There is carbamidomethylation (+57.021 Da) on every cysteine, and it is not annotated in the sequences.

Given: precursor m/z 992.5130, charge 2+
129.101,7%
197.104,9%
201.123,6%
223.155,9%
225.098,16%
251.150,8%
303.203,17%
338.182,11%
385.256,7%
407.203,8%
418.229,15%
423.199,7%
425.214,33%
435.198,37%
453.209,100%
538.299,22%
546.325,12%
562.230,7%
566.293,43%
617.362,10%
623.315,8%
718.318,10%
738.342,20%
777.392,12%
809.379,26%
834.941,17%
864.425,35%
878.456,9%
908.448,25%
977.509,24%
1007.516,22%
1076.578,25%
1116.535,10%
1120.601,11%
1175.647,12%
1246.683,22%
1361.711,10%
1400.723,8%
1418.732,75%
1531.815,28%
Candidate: DLSHIGDAVVISCAKDGVK
P(correct): 0.99
Modified residues: only the fixed ones; Elemental formula: C84H142N24O29S; Theoretical neutral mass: 1983.0095 Da
Marked peaks: 129.101 y1-H2O, 197.104 SH-CO internal, 201.123 a2, 223.155 HI-CO internal, 225.098 SH internal, 251.150 HI internal, 303.203 y3, 338.182 LSH internal, 418.229 y4, 423.199 HIGD internal, 425.214 a4, 435.198 b4-H2O, 453.209 b4, 538.299 a5, 546.325 y5, 566.293 b5, 617.362 y6, 623.315 b6, 738.342 b7, 777.392 y7, 809.379 b8, 834.941 y16(2+), 864.425 y8, 878.456 y17(2+), 908.448 b9, 977.509 y9, 1007.516 b10, 1076.578 y10, 1120.601 b11, 1175.647 y11, 1246.683 y12, 1361.711 y13, 1400.723 y14-H2O, 1418.732 y14, 1531.815 y15

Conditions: The sample originates from Homo sapiens. Experimental condition: clinical group: histologically normal; time: fetal; material: liver; extract: basic reversed-phase peptide fractionation; method: basic reversed-phase fractionation, LTQ Orbitrap Elite; fraction: 14. Digestion: trypsin. Fragmentation: HCD.